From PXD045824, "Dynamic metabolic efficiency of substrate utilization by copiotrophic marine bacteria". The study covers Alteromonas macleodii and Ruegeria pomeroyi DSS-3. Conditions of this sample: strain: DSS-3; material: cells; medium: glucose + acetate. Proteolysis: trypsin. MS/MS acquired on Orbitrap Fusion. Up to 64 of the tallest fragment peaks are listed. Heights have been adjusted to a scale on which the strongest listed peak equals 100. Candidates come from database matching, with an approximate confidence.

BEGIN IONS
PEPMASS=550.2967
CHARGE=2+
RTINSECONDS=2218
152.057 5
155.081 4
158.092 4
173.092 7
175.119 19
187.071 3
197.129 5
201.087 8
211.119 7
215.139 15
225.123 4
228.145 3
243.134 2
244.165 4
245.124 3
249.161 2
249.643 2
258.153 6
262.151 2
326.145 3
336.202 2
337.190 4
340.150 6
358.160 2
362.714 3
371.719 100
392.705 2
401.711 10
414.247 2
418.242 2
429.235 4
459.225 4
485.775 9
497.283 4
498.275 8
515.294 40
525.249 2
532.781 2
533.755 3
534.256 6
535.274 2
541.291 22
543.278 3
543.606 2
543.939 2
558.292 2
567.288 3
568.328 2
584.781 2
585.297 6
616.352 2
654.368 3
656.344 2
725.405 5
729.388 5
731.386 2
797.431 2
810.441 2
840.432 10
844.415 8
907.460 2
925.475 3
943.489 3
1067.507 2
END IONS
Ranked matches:
1) ELDARPGVSR, 0.99
Monoisotopic mass: 1098.5782 Da
Bonds covered: 8 of 9
From protein: Glutathione S-transferase family protein (SPO0953, Q5LUU9)
Residues: 246-255
Interpreted peaks:
175.12 y1+
262.15 y2+
418.24 y4+
515.29 y5+
258.15 y5++
336.20 y6++
371.72 y7++
429.24 y8++
485.78 y9++
243.13 b2+
358.16 b3+
585.30 b5+
925.48 b9+
158.09 y1-NH3+
245.12 y2-NH3+
497.28 y5-H2O+
654.37 y6-NH3+
725.41 y7-NH3+
362.71 y7-H2O++
840.43 y8-NH3+
225.12 b2-H2O+
340.15 b3-H2O+
567.29 b5-H2O+
907.46 b9-H2O+
215.14 a2+
541.29 prec-H2O++
155.08 internal PG
187.07 internal DA
228.15 internal AR
Probable second peptide in the scan: RGSITVDDEGTPSRR/3 at m/z 549.28, with b4+ 414.25, y5+ 616.35, b7+ 729.39, b8+ 844.42